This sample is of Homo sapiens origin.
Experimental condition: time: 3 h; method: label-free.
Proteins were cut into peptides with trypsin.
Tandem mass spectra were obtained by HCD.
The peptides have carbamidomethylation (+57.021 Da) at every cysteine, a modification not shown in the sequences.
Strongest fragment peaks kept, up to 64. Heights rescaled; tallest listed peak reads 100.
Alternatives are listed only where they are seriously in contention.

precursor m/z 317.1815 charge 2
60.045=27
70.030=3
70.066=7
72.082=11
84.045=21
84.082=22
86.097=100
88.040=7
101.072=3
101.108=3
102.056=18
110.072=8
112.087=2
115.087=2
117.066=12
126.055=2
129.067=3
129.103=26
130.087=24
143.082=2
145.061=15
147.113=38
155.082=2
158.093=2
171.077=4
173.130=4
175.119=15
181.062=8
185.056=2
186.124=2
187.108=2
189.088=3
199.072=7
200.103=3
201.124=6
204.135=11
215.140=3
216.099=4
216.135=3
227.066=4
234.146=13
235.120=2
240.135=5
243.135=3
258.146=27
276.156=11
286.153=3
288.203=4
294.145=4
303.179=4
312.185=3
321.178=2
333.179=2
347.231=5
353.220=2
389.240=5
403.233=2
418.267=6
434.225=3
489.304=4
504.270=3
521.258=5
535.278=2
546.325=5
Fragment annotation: {"y1 +K": 147.113, "y2 +S": 234.146, "y3 +L": 347.231, "y4 +A": 418.267, "y5 +A": 489.304, "y6 +G": 546.325, "b2 +SG": 145.061, "b3 +A": 216.099, "y1-H2O": 129.103, "y1-NH3": 130.087, "y2-H2O": 216.135, "y4-NH3 2+": 201.124, "a1": 60.045, "a2": 117.066, "int. GA-CO": 101.072, "int. AA-CO": 115.087, "int. GA": 129.067, "int. AA": 143.082, "int. GAA": 200.103, "Imm-K-NH3": 84.082, "Imm-L/I": 86.097, "Imm-K": 101.108}
Rank 1: SGAALSK
Probability correct: 99%
PTMs: none
Precursor error: -1.4 ppm
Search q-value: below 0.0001
Measured neutral mass: 632.348 Da
Order taken from the database: none